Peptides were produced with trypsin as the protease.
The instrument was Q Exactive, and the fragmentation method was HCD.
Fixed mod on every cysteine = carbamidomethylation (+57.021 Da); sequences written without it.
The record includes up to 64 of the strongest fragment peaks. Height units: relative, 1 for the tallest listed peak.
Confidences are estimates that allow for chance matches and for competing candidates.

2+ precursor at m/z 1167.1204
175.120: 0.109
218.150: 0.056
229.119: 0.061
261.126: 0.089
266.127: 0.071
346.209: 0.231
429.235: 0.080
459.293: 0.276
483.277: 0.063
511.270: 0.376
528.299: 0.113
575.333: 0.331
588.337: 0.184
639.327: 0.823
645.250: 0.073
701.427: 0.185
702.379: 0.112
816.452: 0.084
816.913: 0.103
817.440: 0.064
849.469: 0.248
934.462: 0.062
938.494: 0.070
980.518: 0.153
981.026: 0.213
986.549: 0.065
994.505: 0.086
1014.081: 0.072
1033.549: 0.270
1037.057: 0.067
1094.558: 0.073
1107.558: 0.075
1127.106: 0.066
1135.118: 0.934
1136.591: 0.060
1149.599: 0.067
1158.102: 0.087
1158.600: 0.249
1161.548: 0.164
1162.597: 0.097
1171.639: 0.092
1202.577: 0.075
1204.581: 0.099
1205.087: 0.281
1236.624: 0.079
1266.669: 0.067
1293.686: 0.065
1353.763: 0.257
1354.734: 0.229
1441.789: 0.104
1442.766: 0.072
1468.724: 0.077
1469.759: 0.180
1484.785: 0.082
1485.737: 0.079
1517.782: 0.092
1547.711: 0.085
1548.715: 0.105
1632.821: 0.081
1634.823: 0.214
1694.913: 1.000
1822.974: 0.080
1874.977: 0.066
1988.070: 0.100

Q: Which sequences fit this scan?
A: IM(+15.99)IHQPLGGAQGQAVDIEIQAK
Probability correct: 99%

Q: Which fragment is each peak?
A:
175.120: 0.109 none
218.150: 0.056 y2
229.119: 0.061 int(DI)
261.126: 0.089 b2
266.127: 0.071 int(HQ)
346.209: 0.231 y3
429.235: 0.080 none
459.293: 0.276 y4
483.277: 0.063 a4
511.270: 0.376 b4
528.299: 0.113 none
575.333: 0.331 b5-CH4SO
588.337: 0.184 y5
639.327: 0.823 b5
645.250: 0.073 none
701.427: 0.185 y6
702.379: 0.112 none
816.452: 0.084 y7
816.913: 0.103 b16++
817.440: 0.064 none
849.469: 0.248 b7
934.462: 0.062 none
938.494: 0.070 none
980.518: 0.153 y19++
981.026: 0.213 y19++ isotope
986.549: 0.065 y9
994.505: 0.086 b19++
1014.081: 0.072 none
1033.549: 0.270 none
1037.057: 0.067 y20++
1094.558: 0.073 none
1107.558: 0.075 none
1127.106: 0.066 none
1135.118: 0.934 precursor-CH4SO++
1136.591: 0.060 none
1149.599: 0.067 none
1158.102: 0.087 precursor-H2O++
1158.600: 0.249 precursor-NH3++
1161.548: 0.164 none
1162.597: 0.097 b11
1171.639: 0.092 y11
1202.577: 0.075 none
1204.581: 0.099 none
1205.087: 0.281 none
1236.624: 0.079 none
1266.669: 0.067 none
1293.686: 0.065 none
1353.763: 0.257 none
1354.734: 0.229 b14-CH4SO
1441.789: 0.104 none
1442.766: 0.072 none
1468.724: 0.077 none
1469.759: 0.180 none
1484.785: 0.082 y15
1485.737: 0.079 none
1517.782: 0.092 b15
1547.711: 0.085 none
1548.715: 0.105 none
1632.821: 0.081 b16
1634.823: 0.214 none
1694.913: 1.000 y17
1822.974: 0.080 y18
1874.977: 0.066 b18
1988.070: 0.100 none

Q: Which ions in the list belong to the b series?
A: b2, b4, b5, b7, b11, b15, b16, b18 and b19.

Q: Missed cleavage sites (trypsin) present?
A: No, none.

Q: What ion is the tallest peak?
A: Peak at m/z 1694.913, assigned y17: the last 17 residues (PLGGAQGQAVDIEIQAK), charge 1+.

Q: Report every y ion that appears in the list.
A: y2, y3, y4, y5, y6, y7, y9, y11, y15, y17, y18, y19 and y20.